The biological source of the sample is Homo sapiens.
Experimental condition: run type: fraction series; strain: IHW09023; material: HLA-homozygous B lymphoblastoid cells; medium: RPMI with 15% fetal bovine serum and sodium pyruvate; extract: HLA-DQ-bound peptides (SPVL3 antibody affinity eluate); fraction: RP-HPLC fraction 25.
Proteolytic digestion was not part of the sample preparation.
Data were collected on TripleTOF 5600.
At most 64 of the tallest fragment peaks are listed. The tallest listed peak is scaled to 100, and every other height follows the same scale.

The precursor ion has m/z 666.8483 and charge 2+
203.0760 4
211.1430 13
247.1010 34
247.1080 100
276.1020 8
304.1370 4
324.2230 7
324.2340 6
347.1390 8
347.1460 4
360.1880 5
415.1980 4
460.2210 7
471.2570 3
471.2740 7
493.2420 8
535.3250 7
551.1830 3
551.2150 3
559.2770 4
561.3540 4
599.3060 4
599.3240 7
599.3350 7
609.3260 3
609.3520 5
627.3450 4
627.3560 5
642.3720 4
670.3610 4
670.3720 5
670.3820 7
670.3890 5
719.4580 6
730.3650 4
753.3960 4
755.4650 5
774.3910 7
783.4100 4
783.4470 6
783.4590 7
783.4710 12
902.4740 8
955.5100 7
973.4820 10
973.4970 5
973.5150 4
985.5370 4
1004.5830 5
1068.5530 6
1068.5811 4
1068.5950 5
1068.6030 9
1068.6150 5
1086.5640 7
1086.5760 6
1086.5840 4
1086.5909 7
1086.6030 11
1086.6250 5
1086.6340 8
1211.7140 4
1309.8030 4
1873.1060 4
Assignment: MATPLLM(ox)QALPM (prob. 99%)
Mods: oxidation on M7
Chemical formula: C58H101N13O16S3
Calculated mass: 1331.6651 Da
Explained intensity: 41%
Cleavages seen: 6 of 11
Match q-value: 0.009
Taxon: Homo sapiens
Neutral mass: 1331.682 Da
Assigned peaks:
203.0760 4 none
211.1430 13 none
247.1010 34 none
247.1080 100 y2
276.1020 8 none
304.1370 4 b3
324.2230 7 int(PLL)
324.2340 6 none
347.1390 8 int(M(ox)QA)
347.1460 4 none
360.1880 5 y3
415.1980 4 none
460.2210 7 int(LM(ox)QA)
471.2570 3 int(PLLM(ox))
471.2740 7 none
493.2420 8 none
535.3250 7 none
551.1830 3 none
551.2150 3 none
559.2770 4 y5
561.3540 4 none
599.3060 4 none
599.3240 7 int(PLLM(ox)Q)
599.3350 7 none
609.3260 3 none
609.3520 5 b6-H2O
627.3450 4 none
627.3560 5 b6
642.3720 4 none
670.3610 4 int(PLLM(ox)QA)
670.3720 5 none
670.3820 7 none
670.3890 5 none
719.4580 6 none
730.3650 4 none
753.3960 4 none
755.4650 5 none
774.3910 7 b7
783.4100 4 none
783.4470 6 none
783.4590 7 none
783.4710 12 none
902.4740 8 b8
955.5100 7 b9-H2O
973.4820 10 b9
973.4970 5 none
973.5150 4 none
985.5370 4 none
1004.5830 5 none
1068.5530 6 b10-H2O
1068.5811 4 none
1068.5950 5 none
1068.6030 9 none
1068.6150 5 none
1086.5640 7 b10
1086.5760 6 none
1086.5840 4 none
1086.5909 7 none
1086.6030 11 none
1086.6250 5 none
1086.6340 8 none
1211.7140 4 none
1309.8030 4 none
1873.1060 4 none